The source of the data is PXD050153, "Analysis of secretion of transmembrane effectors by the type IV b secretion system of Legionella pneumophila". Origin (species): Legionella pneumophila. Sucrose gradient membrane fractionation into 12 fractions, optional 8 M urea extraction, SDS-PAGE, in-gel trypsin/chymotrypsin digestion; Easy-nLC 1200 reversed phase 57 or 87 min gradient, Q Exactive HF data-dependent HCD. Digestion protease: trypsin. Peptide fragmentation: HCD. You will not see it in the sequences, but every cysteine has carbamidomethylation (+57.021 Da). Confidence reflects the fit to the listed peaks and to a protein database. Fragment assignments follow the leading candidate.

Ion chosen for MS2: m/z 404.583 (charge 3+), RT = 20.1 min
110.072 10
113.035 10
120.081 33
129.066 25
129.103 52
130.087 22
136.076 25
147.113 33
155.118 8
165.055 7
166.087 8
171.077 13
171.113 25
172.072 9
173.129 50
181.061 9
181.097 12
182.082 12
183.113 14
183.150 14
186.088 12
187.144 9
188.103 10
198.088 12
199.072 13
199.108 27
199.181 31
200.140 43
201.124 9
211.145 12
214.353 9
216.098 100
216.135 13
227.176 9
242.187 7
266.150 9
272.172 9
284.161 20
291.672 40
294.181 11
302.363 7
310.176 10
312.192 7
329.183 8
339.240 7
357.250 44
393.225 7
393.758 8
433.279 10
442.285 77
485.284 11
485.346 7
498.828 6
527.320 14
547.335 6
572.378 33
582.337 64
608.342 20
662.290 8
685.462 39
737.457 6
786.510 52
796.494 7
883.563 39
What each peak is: 147.113 y1 +K; 357.250 y3 +PI; 485.346 y4 +K; 572.378 y5 +S; 685.462 y6 +L; 786.510 y7 +T; 393.758 y7++; 883.563 y8 +P; 442.285 y8++; 498.828 y9++ +I; 216.098 b2 +TN; 329.183 b3 +I; 129.103 y1-H2O; 130.087 y1-NH3; 242.187 y2-H2O; 339.240 y3-H2O; 433.279 y8-H2O++; 547.335 y10-NH3++; 198.088 b2-H2O; 199.072 b2-NH3; 188.103 a2; 171.113 internal PT-CO; 173.129 internal LS-CO; 181.097 internal PT-H2O; 183.113 internal LS-H2O; 183.150 internal IP-CO; 199.108 internal PT; 201.124 internal LS; 211.145 internal IP; 216.135 internal SK; 294.181 internal IPT-H2O; 312.192 internal IPT; 527.320 internal PTLSK
Candidate peptides:
1) TNIPTLSKPIK - near certain
Calculated mass: 1210.7285 Da
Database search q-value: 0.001
Order taken from the database: T1-N2, P9-I10